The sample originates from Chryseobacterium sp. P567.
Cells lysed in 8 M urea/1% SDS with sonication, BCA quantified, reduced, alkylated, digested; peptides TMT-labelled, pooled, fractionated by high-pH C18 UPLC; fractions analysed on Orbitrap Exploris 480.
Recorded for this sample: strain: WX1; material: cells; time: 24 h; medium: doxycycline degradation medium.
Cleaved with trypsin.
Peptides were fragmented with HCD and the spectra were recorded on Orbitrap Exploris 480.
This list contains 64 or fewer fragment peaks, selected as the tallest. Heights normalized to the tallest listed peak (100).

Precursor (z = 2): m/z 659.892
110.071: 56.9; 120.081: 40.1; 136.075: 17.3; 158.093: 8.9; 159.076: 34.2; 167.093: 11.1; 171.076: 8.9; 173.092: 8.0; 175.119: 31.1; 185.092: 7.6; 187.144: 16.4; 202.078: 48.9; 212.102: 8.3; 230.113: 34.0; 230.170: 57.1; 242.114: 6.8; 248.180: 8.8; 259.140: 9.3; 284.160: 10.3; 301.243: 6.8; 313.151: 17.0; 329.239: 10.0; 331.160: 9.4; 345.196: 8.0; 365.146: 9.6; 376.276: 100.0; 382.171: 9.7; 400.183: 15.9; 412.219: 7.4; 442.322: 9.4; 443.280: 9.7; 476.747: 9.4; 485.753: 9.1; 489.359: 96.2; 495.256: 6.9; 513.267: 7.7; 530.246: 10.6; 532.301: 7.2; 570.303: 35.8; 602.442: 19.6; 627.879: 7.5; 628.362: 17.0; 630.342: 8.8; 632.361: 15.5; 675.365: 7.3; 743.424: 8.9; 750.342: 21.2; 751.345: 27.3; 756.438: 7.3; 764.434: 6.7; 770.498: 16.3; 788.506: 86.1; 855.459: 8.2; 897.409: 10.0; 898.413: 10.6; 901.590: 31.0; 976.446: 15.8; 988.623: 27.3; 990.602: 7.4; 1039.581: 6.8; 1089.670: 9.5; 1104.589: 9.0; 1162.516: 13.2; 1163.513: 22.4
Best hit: TGATSLEGIIK(tmt), probability 0.99
Molecular formula: C55[13C]4H104N13[15N]O19
Matched intensity: 47%
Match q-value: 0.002
Protein: Uncharacterized protein (EU348_12900, A0A411DNS8)
Protein positions: 78-88
Measured neutral mass: 1317.769 Da
Order not fixed by the main ion series: T1-G2, E7-G8
Fragment ions:
mz,ion
376.28,y1
489.36,y2
788.51,y5
230.17,whole tag
159.08,b2
230.11,b3
901.59,y6
988.62,y7
602.44,y3
313.15,b4-H2O
770.50,y5-H2O
400.18,b5-H2O
1089.67,y8
331.16,b4
212.10,b3-H2O
173.09,int. AT
513.27,b6-H2O